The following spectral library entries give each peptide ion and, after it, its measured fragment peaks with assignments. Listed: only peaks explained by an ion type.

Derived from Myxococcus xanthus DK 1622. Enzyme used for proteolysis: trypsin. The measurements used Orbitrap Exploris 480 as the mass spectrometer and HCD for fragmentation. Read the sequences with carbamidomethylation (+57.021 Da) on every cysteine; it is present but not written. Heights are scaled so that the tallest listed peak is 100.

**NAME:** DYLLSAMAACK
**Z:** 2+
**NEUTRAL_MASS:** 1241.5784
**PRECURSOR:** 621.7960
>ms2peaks
251.103: 100 a2,
279.098: 84 b2,
290.117: 4 y2-NH3,
307.143: 22 y2,
378.181: 15 y3,
392.182: 35 b3,
432.191: 4 y4-NH3,
449.218: 14 y4,
505.266: 4 b4,
580.255: 16 y5,
651.292: 15 y6,
738.327: 78 y7,
851.412: 58 y8,
964.495: 22 y9
//
How sure: 0.99